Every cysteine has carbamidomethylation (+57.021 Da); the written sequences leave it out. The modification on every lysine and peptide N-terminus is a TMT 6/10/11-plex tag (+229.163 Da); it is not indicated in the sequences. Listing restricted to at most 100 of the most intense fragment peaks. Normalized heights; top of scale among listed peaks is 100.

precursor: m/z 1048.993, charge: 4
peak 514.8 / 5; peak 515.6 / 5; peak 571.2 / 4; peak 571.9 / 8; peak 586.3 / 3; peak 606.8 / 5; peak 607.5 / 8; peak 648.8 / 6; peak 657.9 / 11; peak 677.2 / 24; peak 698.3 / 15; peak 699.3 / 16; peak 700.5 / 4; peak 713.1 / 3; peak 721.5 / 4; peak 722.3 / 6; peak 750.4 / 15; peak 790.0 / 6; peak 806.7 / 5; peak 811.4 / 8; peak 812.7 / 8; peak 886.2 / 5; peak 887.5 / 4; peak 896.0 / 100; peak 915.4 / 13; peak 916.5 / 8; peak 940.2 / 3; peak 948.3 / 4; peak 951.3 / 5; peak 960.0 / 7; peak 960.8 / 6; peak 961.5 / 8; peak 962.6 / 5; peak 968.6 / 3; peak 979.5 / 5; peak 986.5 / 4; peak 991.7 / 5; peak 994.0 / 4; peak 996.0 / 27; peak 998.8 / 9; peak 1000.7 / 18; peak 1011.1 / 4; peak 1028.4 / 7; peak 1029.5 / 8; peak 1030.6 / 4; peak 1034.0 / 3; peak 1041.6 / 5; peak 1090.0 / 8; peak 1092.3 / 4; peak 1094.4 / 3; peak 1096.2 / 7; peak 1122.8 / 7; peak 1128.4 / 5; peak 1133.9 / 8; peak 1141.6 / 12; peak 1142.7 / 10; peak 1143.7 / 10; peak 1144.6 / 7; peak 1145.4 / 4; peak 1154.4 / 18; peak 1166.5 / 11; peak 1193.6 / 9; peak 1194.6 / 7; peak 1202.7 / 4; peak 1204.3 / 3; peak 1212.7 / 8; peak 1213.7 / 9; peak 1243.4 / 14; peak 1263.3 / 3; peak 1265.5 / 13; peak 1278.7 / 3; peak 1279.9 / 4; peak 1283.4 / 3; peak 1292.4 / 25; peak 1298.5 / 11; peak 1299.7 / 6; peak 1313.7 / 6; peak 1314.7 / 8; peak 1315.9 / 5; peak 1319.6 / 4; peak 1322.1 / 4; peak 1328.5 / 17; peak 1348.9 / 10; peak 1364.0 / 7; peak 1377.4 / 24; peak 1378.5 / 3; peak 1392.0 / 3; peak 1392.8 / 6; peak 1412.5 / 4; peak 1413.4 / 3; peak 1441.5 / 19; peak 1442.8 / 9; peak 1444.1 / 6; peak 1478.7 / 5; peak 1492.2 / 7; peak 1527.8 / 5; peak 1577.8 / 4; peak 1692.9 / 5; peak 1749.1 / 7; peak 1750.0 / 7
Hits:
1) LQDISELLATGAGLS[+79.9663]ES[+79.9663]EAEPDGDHNITELPQAVAGR, probability 80%
2) LQDISELLAT[+79.9663]GAGLSES[+79.9663]EAEPDGDHNITELPQAVAGR, probability 10%
3) LQDISELLAT[+79.9663]GAGLS[+79.9663]ESEAEPDGDHNITELPQAVAGR, probability 5%
These differ only in where the modification sits.
Neutral mass: 4191.943 Da
Marked peaks, assuming the first: y7 = 698.3, y8 = 811.4, y10 = 1041.6, y11 = 1154.4, y15 = 1577.8, y18 2+ = 960.0, y19 2+ = 996.0, y21 2+ = 1143.7, b3 = 586.3, b4 = 699.3, b6 = 915.4, b7 = 1028.4, b8 = 1141.6, b9 = 1212.7, b10 = 1313.7, y21-H3PO4 2+ = 1094.4, b20-H2O 2+ = 1193.6, b27-H3PO4 2+ = 1527.8, b23-H2O 2+ or b23-NH3 2+ = 1328.5, b4 M+1 = 700.5, b6 M+1 = 916.5, b8 M+1 = 1142.7

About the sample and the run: The sample material stems from Homo sapiens. The study examines how short (3 h) amino acid withdrawal remodels the phosphoproteome of cytosolic and nuclear fractions of HEK293T cells. Fractionated samples from fed and starved cells were combined by TMT labelling, enriched for phosphopeptides and split into high-pH fractions. Experimental condition: strain: HEK293T; material: cells; extract: phosphopeptide enrichment (Fe-NTA); fraction: 5. The proteins had been digested by trypsin. MS/MS on Orbitrap Fusion Lumos, fragmentation by CID. Fragment tolerance: 0.5 m/z.